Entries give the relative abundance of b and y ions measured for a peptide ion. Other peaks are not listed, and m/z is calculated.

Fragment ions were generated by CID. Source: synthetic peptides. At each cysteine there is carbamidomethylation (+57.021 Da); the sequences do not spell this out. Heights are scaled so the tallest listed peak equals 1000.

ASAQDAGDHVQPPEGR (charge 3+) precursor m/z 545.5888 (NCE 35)
159.08 18 [b2]
175.12 22 [y1]
181.10 5 [y3 2+]
230.11 11 [b3]
232.14 61 [y2]
278.15 110 [y5 2+]
342.18 15 [y6 2+]
358.17 58 [b4]
361.18 10 [y3]
391.71 34 [y7 2+]
427.18 30 [b9 2+]
458.24 67 [y4]
460.24 77 [y8 2+]
473.20 81 [b5]
476.71 68 [b10 2+]
517.75 80 [y9 2+]
540.74 6 [b11 2+]
546.27 2 [y10 2+]
555.29 372 [y5]
581.78 325 [y11 2+]
589.27 19 [b12 2+]
601.26 15 [b7]
637.79 4 [b13 2+]
639.30 1000 [y12 2+]
683.35 80 [y6]
702.31 67 [b14 2+]
703.33 530 [y13 2+]
716.28 21 [b8]
730.82 26 [b15 2+]
738.84 400 [y14 2+]
782.36 83 [y15 2+]
782.42 83 [y7]
853.34 25 [b9]
919.47 5 [y8]
952.41 11 [b10]
1080.47 37 [b11]
1162.56 2 [y11]

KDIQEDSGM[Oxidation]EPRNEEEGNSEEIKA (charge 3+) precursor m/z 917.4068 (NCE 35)
331.23 51 [y3]
357.21 61 [b3]
365.17 14 [b6 2+]
408.69 8 [b7 2+]
424.21 6 [y8 2+]
437.20 16 [b8 2+]
460.28 39 [y4]
485.27 54 [b4]
575.24 16 [b10 2+]
589.32 7 [y5]
614.31 59 [b5]
623.77 11 [b11 2+]
676.35 38 [y6]
729.34 264 [b6]
752.85 37 [y13 2+]
758.84 621 [b13 2+]
790.39 22 [y7]
801.37 867 [y14 2+]
816.37 14 [b7]
823.36 111 [b14 2+]
847.42 182 [y8]
873.39 188 [b8]
887.88 264 [b15 2+]
939.41 6 [y16 2+]
952.40 95 [b16 2+]
967.92 63 [y17 2+]
976.46 94 [y9]
1011.44 522 [y18 2+]
1020.43 40 [b9]
1037.93 165 [b18 2+]
1068.95 193 [y19 2+]
1081.45 84 [b19 2+]
1105.50 80 [y10]
1133.47 182 [y20 2+]
1145.97 183 [b20 2+]
1149.47 327 [b10]
1197.50 84 [y21 2+]
1210.49 881 [b21 2+]
1234.54 64 [y11]
1246.53 24 [b11]
1254.05 289 [y22 2+]
1267.04 1000 [b22 2+]
1311.56 562 [y23 2+]
1331.08 19 [b23 2+]
1348.59 37 [y12]
1516.67 22 [b13]
1601.74 31 [y14]
1774.75 4 [b15]
1903.80 3 [b16]

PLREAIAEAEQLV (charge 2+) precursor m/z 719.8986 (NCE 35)
211.14 2 [b2]
231.17 15 [y2]
359.23 27 [y3]
367.25 56 [b3]
376.23 2 [b7 2+]
440.75 25 [b8 2+]
476.27 42 [b9 2+]
488.27 17 [y4]
496.29 53 [b4]
540.79 120 [b10 2+]
559.31 29 [y5]
567.32 70 [b5]
604.82 1000 [b11 2+]
614.83 4 [y11 2+]
661.36 662 [b12 2+]
671.37 10 [y12 2+]
680.41 224 [b6]
688.35 60 [y6]
751.45 144 [b7]
759.39 54 [y7]
872.47 20 [y8]
880.49 289 [b8]
943.51 7 [y9]
951.53 133 [b9]
1072.55 5 [y10]
1080.57 168 [b10]
1208.63 143 [b11]
1228.65 8 [y11]
1321.71 5 [b12]

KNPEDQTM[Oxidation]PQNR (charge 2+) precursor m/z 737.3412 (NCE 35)
243.15 102 [b2]
289.16 30 [y2]
340.20 15 [b3]
407.19 1 [b7 2+]
417.22 12 [y3]
445.71 2 [y7 2+]
469.24 70 [b4]
480.71 7 [b8 2+]
514.27 858 [y4]
529.23 2 [b9 2+]
584.27 906 [b5]
616.27 551 [y10 2+]
650.29 18 [b11 2+]
661.31 138 [y5]
673.29 563 [y11 2+]
712.33 31 [b6]
762.36 193 [y6]
813.37 59 [b7]
890.41 738 [y7]
960.41 217 [b8]
1005.44 259 [y8]
1057.46 19 [b9]
1134.48 47 [y9]
1185.52 20 [b10]
1231.54 1000 [y10]
1299.56 30 [b11]
1345.58 72 [y11]

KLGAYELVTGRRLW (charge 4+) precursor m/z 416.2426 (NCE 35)
150.11 1 [b3 2+]
205.10 26 [y1]
242.19 32 [b2]
263.49 3 [y6 3+]
267.16 34 [b5 2+]
296.51 64 [y7 3+]
299.21 11 [b3]
318.18 133 [y2]
331.68 249 [b6 2+]
334.21 330 [y8 3+]
344.21 62 [y5 2+]
370.24 250 [b4]
377.22 70 [y9 3+]
388.22 151 [b7 2+]
396.90 22 [b11 3+]
431.58 68 [y10 3+]
437.76 23 [b8 2+]
444.26 793 [y7 2+]
455.25 4 [y11 3+]
474.26 19 [y12 3+]
474.28 19 [y3]
488.28 26 [b9 2+]
500.81 1000 [y8 2+]
516.79 31 [b10 2+]
533.31 283 [b5]
565.33 273 [y9 2+]
630.38 5 [y4]
646.86 9 [y10 2+]
662.35 228 [b6]
682.38 2 [y11 2+]
687.40 1 [y5]
710.89 1 [y12 2+]
729.43 1 [b13 2+]
775.43 32 [b7]
788.45 1 [y6]
874.50 1 [b8]
1032.57 1 [b10]

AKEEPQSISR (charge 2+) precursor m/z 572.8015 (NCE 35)
175.12 47 [y1]
200.14 144 [b2]
262.15 55 [y2]
329.18 127 [b3]
342.17 5 [b6 2+]
344.19 25 [y6 2+]
375.24 15 [y3]
442.23 18 [b8 2+]
458.22 214 [b4]
462.27 61 [y4]
473.24 2 [y8 2+]
537.28 121 [y9 2+]
555.28 97 [b5]
590.33 36 [y5]
683.34 39 [b6]
687.38 1000 [y6]
770.37 31 [b7]
816.42 394 [y7]
883.45 82 [b8]
945.46 874 [y8]
970.48 64 [b9]
1073.56 2 [y9]

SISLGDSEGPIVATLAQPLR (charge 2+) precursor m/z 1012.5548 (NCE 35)
288.16 6 [b3]
288.20 6 [y2]
385.26 364 [y3]
401.24 10 [b4]
458.26 14 [b5]
513.31 233 [y4]
541.34 6 [y10 2+]
573.29 43 [b6]
584.35 355 [y5]
618.38 7 [y12 2+]
660.32 29 [b7]
697.44 214 [y6]
726.41 30 [y14 2+]
789.36 76 [b8]
798.48 395 [y7]
812.44 48 [y16 2+]
846.38 79 [b9]
868.98 110 [y17 2+]
869.52 1000 [y8]
912.50 434 [y18 2+]
943.44 17 [b10]
968.59 325 [y9]
1056.52 71 [b11]
1081.67 18 [y10]
1155.59 214 [b12]
1178.73 403 [y11]
1226.63 111 [b13]
1235.75 688 [y12]
1327.67 42 [b14]
1364.79 148 [y13]
1440.76 88 [b15]
1451.82 137 [y14]
1511.80 58 [b16]
1566.85 55 [y15]
1623.87 121 [y16]
1639.85 185 [b17]
1736.91 4 [b18]
1736.95 4 [y17]
1823.99 6 [y18]
1849.99 24 [b19]

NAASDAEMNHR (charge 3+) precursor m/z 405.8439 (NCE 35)
156.59 1 [y2 2+]
175.12 7 [y1]
186.09 159 [b2]
213.61 4 [y3 2+]
257.12 36 [b3]
279.13 12 [y4 2+]
312.18 14 [y2]
343.66 34 [y5 2+]
344.16 34 [b4]
379.17 104 [y6 2+]
426.22 13 [y3]
436.69 61 [y7 2+]
459.18 11 [b5]
480.20 273 [y8 2+]
515.72 1000 [y9 2+]
530.22 4 [b6]
551.24 103 [y10 2+]
557.26 32 [y4]
659.26 1 [b7]
686.30 2 [y5]
757.34 1 [y6]
790.30 1 [b8]
872.37 1 [y7]
1041.41 1 [b10]

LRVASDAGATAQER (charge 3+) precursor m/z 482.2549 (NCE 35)
175.12 68 [y1]
185.13 7 [b3 2+]
216.61 11 [y3 2+]
220.65 3 [b4 2+]
252.13 41 [y4 2+]
264.17 6 [b5 2+]
270.19 16 [b2]
302.66 370 [y5 2+]
304.16 194 [y2]
321.68 66 [b6 2+]
338.17 116 [y6 2+]
357.20 188 [b7 2+]
366.69 126 [y7 2+]
369.26 27 [b3]
385.71 223 [b8 2+]
402.20 39 [y8 2+]
421.23 1000 [b9 2+]
432.22 611 [y3]
440.30 44 [b4]
471.75 667 [b10 2+]
503.23 730 [y10 2+]
503.26 730 [y4]
507.27 298 [b11 2+]
527.33 63 [b5]
571.30 256 [b12 2+]
588.29 18 [y12 2+]
604.30 664 [y5]
635.82 129 [b13 2+]
642.36 305 [b6]
666.34 5 [y13 2+]
675.34 68 [y6]
713.39 389 [b7]
732.36 85 [y7]
770.42 219 [b8]
803.40 2 [y8]
841.45 195 [b9]
918.43 1 [y9]
942.50 17 [b10]
1013.54 1 [b11]

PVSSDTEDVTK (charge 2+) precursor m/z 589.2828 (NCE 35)
197.13 137 [b2]
248.16 30 [y2]
284.16 52 [b3]
347.23 54 [y3]
371.19 11 [b4]
404.19 1 [y7 2+]
447.71 1 [y8 2+]
462.26 43 [y4]
486.22 67 [b5]
540.76 6 [y10 2+]
591.30 1 [y5]
692.35 114 [y6]
716.31 19 [b7]
807.37 77 [y7]
831.34 61 [b8]
894.41 133 [y8]
930.41 24 [b9]
981.44 1000 [y9]
1031.45 17 [b10]
1080.51 81 [y10]

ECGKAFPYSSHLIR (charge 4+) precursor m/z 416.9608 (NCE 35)
175.12 7 [y1]
180.12 1 [y4 3+]
201.15 7 [y3 2+]
209.13 1 [y5 3+]
238.10 4 [b4 2+]
238.14 4 [y6 3+]
288.20 11 [y2]
290.08 5 [b2]
292.50 1 [y7 3+]
313.19 6 [y5 2+]
324.85 701 [y8 3+]
347.10 22 [b3]
347.15 22 [b6 2+]
356.71 62 [y6 2+]
373.87 27 [y9 3+]
395.68 5 [b7 2+]
397.55 13 [y10 3+]
401.29 17 [y3]
422.19 1 [b11 3+]
438.24 109 [y7 2+]
440.25 24 [y11 3+]
459.25 230 [y12 3+]
475.20 1 [b4]
486.77 1000 [y8 2+]
497.57 1 [b13 3+]
512.60 16 [y13 3+]
520.73 3 [b9 2+]
538.35 3 [y4]
546.23 2 [b5]
560.30 19 [y9 2+]
564.24 2 [b10 2+]
595.82 10 [y10 2+]
625.38 5 [y5]
688.38 1 [y12 2+]
689.32 1 [b12 2+]
693.30 3 [b6]
712.41 17 [y6]
790.36 1 [b7]
875.47 5 [y7]

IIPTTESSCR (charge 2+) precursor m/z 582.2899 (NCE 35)
175.12 2 [y1]
227.18 42 [b2]
319.63 1 [y5 2+]
324.23 1 [b3]
335.15 3 [y2]
370.16 1 [y6 2+]
420.68 1 [y7 2+]
422.18 9 [y3]
425.28 3 [b4]
469.21 1000 [y8 2+]
509.21 13 [y4]
525.75 7 [y9 2+]
526.32 5 [b5]
638.26 7 [y5]
655.37 5 [b6]
739.30 8 [y6]
742.40 5 [b7]
829.43 2 [b8]
840.35 3 [y7]
937.40 240 [y8]
989.46 3 [b9]
1050.49 1 [y9]

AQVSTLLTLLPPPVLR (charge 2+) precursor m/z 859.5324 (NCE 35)
288.20 10 [y2]
299.17 3 [b3]
386.20 4 [b4]
387.27 2 [y3]
484.32 8 [y4]
487.25 7 [b5]
503.33 3 [y9 2+]
581.38 31 [y5]
600.34 17 [b6]
616.41 8 [y11 2+]
678.43 1000 [y6]
710.45 11 [y13 2+]
713.42 45 [b7]
759.98 29 [y14 2+]
791.51 201 [y7]
814.47 35 [b8]
904.60 55 [y8]
927.55 97 [b9]
1005.65 126 [y9]
1040.64 526 [b10]
1118.73 73 [y10]
1137.69 25 [b11]
1231.81 26 [y11]
1234.74 6 [b12]
1331.79 2 [b13]
1332.86 11 [y12]
1419.89 13 [y13]
1430.86 16 [b14]
1518.96 3 [y14]
1543.95 8 [b15]

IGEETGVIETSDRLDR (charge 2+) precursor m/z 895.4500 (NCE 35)
290.15 15 [y2]
300.16 27 [b3]
403.23 67 [y3]
429.20 38 [b4]
496.24 13 [y8 2+]
530.25 17 [b5]
552.79 37 [y9 2+]
559.33 225 [y4]
587.27 40 [b6]
602.32 44 [y10 2+]
630.83 106 [y11 2+]
674.36 18 [y5]
681.35 579 [y12 2+]
686.34 139 [b7]
694.34 16 [b13 2+]
745.88 574 [y13 2+]
750.88 6 [b14 2+]
761.39 15 [y6]
799.42 98 [b8]
808.39 26 [b15 2+]
810.40 217 [y14 2+]
838.91 136 [y15 2+]
862.44 153 [y7]
928.46 65 [b9]
991.48 30 [y8]
1029.51 37 [b10]
1104.56 51 [y9]
1116.54 9 [b11]
1203.63 8 [y10]
1231.57 274 [b12]
1260.65 9 [y11]
1361.70 11 [y12]
1387.67 65 [b13]
1490.74 2 [y13]
1500.75 32 [b14]
1615.78 1000 [b15]
1619.79 12 [y14]